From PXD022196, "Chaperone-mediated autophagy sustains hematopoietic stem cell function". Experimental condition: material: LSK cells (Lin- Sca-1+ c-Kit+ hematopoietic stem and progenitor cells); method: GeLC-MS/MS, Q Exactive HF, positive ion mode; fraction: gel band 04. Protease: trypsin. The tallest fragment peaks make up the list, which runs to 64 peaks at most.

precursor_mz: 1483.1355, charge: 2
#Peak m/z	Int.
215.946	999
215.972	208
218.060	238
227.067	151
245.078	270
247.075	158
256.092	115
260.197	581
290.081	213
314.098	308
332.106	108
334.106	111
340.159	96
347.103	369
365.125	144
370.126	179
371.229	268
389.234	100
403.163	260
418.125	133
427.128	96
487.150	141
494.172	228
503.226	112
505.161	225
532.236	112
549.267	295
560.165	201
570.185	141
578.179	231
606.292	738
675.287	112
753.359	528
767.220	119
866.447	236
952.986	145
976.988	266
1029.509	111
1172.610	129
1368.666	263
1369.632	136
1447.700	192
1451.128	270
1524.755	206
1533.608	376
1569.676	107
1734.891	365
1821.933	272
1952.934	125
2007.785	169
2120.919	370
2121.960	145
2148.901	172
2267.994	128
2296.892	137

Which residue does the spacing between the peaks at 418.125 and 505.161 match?
The gap amounts to 87.036; the matching residue is serine (S) at residue mass 87.032.

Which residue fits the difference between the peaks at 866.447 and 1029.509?
Difference 163.062, in line with tyrosine (Y) (residue mass 163.063).

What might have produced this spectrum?
[Acetyl]-MEDSM[Oxidation]DMDMSPLRPQNYLFGC[Carbamidomethyl]ELK (high) or [Acetyl]-MEDSMDM[Oxidation]DMSPLRPQNYLFGC[Carbamidomethyl]ELK (very low)
The site of the modification is ambiguous.

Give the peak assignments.
218.060 internal GC[Carbamidomethyl]
227.067 internal ED-H2O
245.078 internal ED
247.075 internal DM
260.197 y2
290.081 internal C[Carbamidomethyl]E
314.098 internal EDS-H2O
332.106 internal EDS
334.106 internal DMS
340.159 internal PQN
347.103 internal GC[Carbamidomethyl]E
365.125 internal FGC[Carbamidomethyl]
371.229 y3-H2O
389.234 y3
403.163 internal C[Carbamidomethyl]EL
418.125 b3
487.150 b4-H2O
494.172 internal FGC[Carbamidomethyl]E
503.226 internal PQNY
505.161 b4
532.236 y4-NH3
549.267 y4
606.292 y5
753.359 y6
767.220 b6
866.447 y7
976.988 y16^2
1029.509 y8
1368.666 y11
1451.128 p-CH4SO^2
1524.755 y12
1533.608 b13-CH4SO
1734.891 y14
1821.933 y15
1952.934 y16
2148.901 b18-CH4SO

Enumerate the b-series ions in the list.
b3, b4 and b6.

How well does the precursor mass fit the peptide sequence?
The m/z should be 1483.1309 in theory, so the error is +3.1 ppm.